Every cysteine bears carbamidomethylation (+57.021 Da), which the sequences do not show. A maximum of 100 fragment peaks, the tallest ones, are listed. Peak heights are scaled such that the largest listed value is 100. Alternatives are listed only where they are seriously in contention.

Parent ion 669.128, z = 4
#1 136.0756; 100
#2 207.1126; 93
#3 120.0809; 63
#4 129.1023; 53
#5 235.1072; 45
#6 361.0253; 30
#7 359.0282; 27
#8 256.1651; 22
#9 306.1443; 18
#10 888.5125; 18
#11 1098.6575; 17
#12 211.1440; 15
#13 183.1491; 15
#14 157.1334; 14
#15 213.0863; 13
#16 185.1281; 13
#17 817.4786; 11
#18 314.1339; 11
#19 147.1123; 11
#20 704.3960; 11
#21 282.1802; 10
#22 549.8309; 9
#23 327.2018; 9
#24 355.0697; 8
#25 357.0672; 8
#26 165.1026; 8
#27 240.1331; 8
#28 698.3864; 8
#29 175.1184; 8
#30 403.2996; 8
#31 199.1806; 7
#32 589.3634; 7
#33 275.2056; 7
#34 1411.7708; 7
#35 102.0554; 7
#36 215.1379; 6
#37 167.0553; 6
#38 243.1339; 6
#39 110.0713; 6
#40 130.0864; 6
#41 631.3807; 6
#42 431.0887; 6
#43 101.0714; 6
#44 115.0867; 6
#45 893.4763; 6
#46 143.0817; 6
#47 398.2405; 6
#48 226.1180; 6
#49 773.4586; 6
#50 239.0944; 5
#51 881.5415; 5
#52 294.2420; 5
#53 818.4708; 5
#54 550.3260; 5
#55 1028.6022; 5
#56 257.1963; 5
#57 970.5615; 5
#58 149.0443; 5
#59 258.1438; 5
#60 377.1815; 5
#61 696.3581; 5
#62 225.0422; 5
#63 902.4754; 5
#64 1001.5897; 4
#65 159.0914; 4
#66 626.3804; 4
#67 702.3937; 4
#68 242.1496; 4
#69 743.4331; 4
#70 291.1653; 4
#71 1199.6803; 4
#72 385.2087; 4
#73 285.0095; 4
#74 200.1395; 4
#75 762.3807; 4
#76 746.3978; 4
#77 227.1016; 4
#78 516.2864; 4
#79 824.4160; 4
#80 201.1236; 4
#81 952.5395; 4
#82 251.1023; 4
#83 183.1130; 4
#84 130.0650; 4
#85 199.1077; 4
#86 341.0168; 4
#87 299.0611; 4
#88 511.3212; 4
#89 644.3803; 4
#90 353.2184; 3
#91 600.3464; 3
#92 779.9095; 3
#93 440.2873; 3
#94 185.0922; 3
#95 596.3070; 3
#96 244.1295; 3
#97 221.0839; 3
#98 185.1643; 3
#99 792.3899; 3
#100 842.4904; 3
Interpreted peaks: {"102.06": "imm E", "115.09": "internal-AA-CO", "120.08": "imm F", "129.10": "y1-H2O", "130.09": "y1-NH3", "136.08": "imm Y", "143.08": "internal-AA", "147.11": "y1", "157.13": "internal-AL-CO", "183.15": "internal-PL-CO", "185.09": "internal-PD-CO", "185.13": "internal-AL", "199.11": "internal-TP", "207.11": "a2", "211.14": "internal-PL", "213.09": "internal-PD", "215.14": "internal-LE-CO", "235.11": "b2", "240.13": "internal-EK-H2O", "243.13": "internal-LE", "244.13": "internal-N[Deamidated]K", "256.17": "internal-AAL", "257.20": "y2-H2O", "258.14": "internal-EK", "275.21": "y2", "282.18": "internal-PLA", "306.14": "b3", "314.13": "internal-PDT", "327.20": "internal-AALA", "377.18": "b4", "385.21": "internal-AALE", "403.30": "y3", "549.83": "y10^2", "589.36": "y5", "600.35": "y11^2", "704.40": "y6", "779.91": "b15-NH3^2", "817.48": "y7", "888.51": "y8", "893.48": "b17^2", "1001.59": "y9", "1098.66": "y10", "1199.68": "y11", "1411.77": "y13"}
Assignment: AYAALAALEKLFPDTPLALDAN[Deamidated]KKK (confidence 99%)
Elemental formula: C124H201N29O36 | Theoretical neutral mass: 2672.4789 Da | Bonds covered: 14 of 24 | Protein: Interleukin enhancer-binding factor 3 (ILF3, Q12906) | Organism: Homo sapiens | Residues whose order the peaks leave open: A1-Y2, L5-F12, P13-D14, A21-N22

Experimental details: Sample from Homo sapiens. Sample conditions: material: peripheral blood mononuclear cells; treatment: inflammatory stimulation plus dexamethasone; extract: nuclear proteins; method: Q Exactive LC-MS/MS. The proteins underwent trypsin digestion. Fragmented by HCD.